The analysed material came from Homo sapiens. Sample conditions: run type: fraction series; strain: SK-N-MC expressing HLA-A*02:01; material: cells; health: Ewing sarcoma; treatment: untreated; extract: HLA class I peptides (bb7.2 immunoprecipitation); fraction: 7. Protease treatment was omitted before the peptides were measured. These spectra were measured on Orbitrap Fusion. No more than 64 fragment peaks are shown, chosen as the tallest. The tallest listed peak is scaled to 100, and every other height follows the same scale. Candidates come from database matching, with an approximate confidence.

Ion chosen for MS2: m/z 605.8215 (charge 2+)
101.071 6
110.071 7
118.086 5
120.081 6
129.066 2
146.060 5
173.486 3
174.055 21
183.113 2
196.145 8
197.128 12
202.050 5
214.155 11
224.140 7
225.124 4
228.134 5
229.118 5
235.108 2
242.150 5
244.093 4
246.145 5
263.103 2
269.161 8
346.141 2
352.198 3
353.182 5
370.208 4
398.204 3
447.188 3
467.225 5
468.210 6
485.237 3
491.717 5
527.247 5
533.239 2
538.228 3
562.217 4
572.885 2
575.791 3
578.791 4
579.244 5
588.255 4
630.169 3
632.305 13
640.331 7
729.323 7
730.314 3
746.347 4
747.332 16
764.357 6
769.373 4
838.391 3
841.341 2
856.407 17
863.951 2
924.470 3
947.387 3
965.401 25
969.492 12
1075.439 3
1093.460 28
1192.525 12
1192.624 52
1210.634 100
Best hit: QLLSEIEEHL (firm)
Chemical formula: C53H87N13O19
Precursor mass error: +3.6 ppm
Share of listed intensity explained: 38%
Backbone bonds with an ion: 7 of 9
From protein: ATP-dependent RNA helicase DDX1 (DDX1, Q92499)
Location: 657-666
Species: Homo sapiens
Measured neutral mass: 1209.628 Da
Ion assignments:
101.071 6 a1+
110.071 7 imm(H)
118.086 5 ?
120.081 6 ?
129.066 2 ?
146.060 5 ?
173.486 3 ?
174.055 21 ?
183.113 2 ?
196.145 8 ?
197.128 12 ?
202.050 5 ?
214.155 11 a2+
224.140 7 b2-H2O+
225.124 4 b2-NH3+
228.134 5 ?
229.118 5 ?
235.108 2 ?
242.150 5 b2+
244.093 4 ?
246.145 5 ?
263.103 2 ?
269.161 8 y2+
346.141 2 ?
352.198 3 ?
353.182 5 ?
370.208 4 ?
398.204 3 y3+
447.188 3 ?
467.225 5 ?
468.210 6 ?
485.237 3 ?
491.717 5 ?
527.247 5 y4+
533.239 2 ?
538.228 3 ?
562.217 4 ?
572.885 2 ?
575.791 3 ?
578.791 4 ?
579.244 5 ?
588.255 4 ?
630.169 3 ?
632.305 13 ?
640.331 7 y5+
729.323 7 ?
730.314 3 ?
746.347 4 ?
747.332 16 ?
764.357 6 ?
769.373 4 y6+
838.391 3 y7-H2O+
841.341 2 ?
856.407 17 y7+
863.951 2 ?
924.470 3 b8-H2O+
947.387 3 ?
965.401 25 ?
969.492 12 y8+
1075.439 3 ?
1093.460 28 ?
1192.525 12 ?
1192.624 52 ?
1210.634 100 precursor+